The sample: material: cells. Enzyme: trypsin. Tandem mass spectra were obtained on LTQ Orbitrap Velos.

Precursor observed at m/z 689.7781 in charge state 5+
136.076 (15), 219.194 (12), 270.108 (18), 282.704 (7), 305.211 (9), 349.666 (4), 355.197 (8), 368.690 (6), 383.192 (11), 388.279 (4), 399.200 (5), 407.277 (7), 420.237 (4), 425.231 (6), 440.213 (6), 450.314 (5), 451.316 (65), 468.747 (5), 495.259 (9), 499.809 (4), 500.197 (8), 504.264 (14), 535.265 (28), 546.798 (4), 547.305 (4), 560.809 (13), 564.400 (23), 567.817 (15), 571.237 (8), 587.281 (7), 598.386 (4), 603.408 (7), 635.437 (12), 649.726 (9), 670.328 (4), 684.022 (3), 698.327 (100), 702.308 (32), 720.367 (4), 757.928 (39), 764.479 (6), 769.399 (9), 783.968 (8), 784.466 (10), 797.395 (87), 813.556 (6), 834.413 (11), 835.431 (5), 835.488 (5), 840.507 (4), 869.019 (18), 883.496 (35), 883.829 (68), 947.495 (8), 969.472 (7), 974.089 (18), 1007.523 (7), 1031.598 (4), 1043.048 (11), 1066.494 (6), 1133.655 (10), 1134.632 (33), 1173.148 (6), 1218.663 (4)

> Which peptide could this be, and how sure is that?
[iTRAQ8plex]-DDYVPGDIGFDPLGLK[iTRAQ8plex]PSDAQ[Deamidated]ALK[iTRAQ8plex] (0.99)

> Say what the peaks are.
136.076 -> Y immonium, 270.108 -> internal PGD, 282.704 -> y2++, 305.211 -> intact tag, 383.192 -> internal PGDI, 420.237 -> b1, 440.213 -> internal PGDIG, 451.316 -> y1, 500.197 -> internal PSDAQ[Deamidated], 535.265 -> b2, 564.400 -> y2, 567.817 -> y8++, 571.237 -> internal PSDAQ[Deamidated]A, 587.281 -> internal PGDIGF, 603.408 -> internal GLK[iTRAQ8plex], 635.437 -> y3, 649.726 -> y13+++, 670.328 -> a3, 698.327 -> b3, 764.479 -> y4, 769.399 -> a4, 783.968 -> y9++, 784.466 -> y9++ isotope, 797.395 -> b4, 840.507 -> y10++, 869.019 -> y11++, 883.496 -> y20+++, 883.829 -> y20+++ isotope, 974.089 -> y13++, 1031.598 -> y14++, 1066.494 -> b7, 1133.655 -> y16++, 1134.632 -> y8

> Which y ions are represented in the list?
y1, y2, y3, y4, y8, y9, y10, y11, y13, y14, y16 and y20.

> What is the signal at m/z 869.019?
Ion: y11++. m/z: 869.019. Corresponds to the last 11 residues (GLKPSDAQALK), charge 2+.

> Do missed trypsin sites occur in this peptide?
No, none.